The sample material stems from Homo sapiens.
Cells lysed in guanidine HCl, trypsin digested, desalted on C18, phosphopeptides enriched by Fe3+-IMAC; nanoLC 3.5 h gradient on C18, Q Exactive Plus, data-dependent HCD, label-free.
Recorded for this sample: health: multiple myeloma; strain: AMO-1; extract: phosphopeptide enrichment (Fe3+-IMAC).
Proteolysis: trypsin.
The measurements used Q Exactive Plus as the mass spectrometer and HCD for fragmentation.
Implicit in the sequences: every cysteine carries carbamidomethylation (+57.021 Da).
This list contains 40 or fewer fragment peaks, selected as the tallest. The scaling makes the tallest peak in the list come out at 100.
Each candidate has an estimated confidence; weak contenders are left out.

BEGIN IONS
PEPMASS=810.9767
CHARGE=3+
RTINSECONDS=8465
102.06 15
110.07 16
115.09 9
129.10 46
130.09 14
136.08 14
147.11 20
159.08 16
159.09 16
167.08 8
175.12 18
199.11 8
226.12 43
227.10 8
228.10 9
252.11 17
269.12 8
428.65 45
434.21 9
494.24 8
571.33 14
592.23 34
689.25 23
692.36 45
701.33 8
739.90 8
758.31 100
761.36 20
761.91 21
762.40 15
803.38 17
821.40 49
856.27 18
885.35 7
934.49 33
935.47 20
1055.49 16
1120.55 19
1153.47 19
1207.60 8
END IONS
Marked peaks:
y1	175.12
y4	592.23
y6	856.27
y6(2+)	428.65
b2	252.11
b7	885.35
y6-H3PO4	758.31
b4-H3PO4	434.21
b11-H3PO4	1153.47
imm(H)	110.07
First choice: NHLS[Phospho]PQQGGAT[Phospho]PQVPS[Phospho]PCCR [good, 85%]
Modified residues: phosphorylation on S4, phosphorylation on T11 and phosphorylation on S16
Precursor error: +1.4 ppm
Bond coverage: 5 of 19
Source protein: Sentrin-specific protease 3 (SENP3, Q9H4L4)
Location: 166-185
Organism: Homo sapiens